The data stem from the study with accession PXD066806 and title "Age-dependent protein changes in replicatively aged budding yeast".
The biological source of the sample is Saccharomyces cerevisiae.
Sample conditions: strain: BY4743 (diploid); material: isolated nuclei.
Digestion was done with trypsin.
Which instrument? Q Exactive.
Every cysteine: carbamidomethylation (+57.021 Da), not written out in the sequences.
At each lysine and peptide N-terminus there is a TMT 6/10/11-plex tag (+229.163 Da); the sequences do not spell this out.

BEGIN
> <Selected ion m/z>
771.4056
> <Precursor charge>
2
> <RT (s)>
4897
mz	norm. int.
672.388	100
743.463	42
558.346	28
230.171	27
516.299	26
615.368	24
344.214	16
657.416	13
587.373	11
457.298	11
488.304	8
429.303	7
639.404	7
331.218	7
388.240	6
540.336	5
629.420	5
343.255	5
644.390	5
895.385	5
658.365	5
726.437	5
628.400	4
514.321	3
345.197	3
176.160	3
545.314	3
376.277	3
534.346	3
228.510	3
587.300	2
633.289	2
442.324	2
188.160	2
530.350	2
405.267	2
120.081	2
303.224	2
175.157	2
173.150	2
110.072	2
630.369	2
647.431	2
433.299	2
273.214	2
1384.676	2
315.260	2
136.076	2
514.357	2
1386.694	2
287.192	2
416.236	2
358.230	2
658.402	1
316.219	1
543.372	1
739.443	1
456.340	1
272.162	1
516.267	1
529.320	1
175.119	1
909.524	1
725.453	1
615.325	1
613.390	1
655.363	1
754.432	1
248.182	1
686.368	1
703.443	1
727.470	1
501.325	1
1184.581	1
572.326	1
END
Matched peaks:
* 376.277 = y_1+ +K
* 433.299 = y_2+ +G
* 534.346 = y_3+ +T
* 647.431 = y_4+ +I
* 909.524 = y_6+ +FD
* 1184.581 = y_8+ +CD
* 358.230 = b_1+ +Q
* 633.289 = b_3+ +CD
* 895.385 = b_5+ +FD
* 629.420 = y_4-H2O+
* 120.081 = immonium F
* 230.171 = tag ion
Peptide call: QCDFDITGK
Chance of being right: 90%
Could also be: nothing close
Modifications: only the fixed ones | Error: +0.3 ppm | Share of listed intensity explained: 12% | Bonds covered: 6 of 8 | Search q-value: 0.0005 | Protein: Vacuolar protein sorting/targeting protein VPS10 (PEP1, P32319) | Precursor neutral mass: 1540.797 Da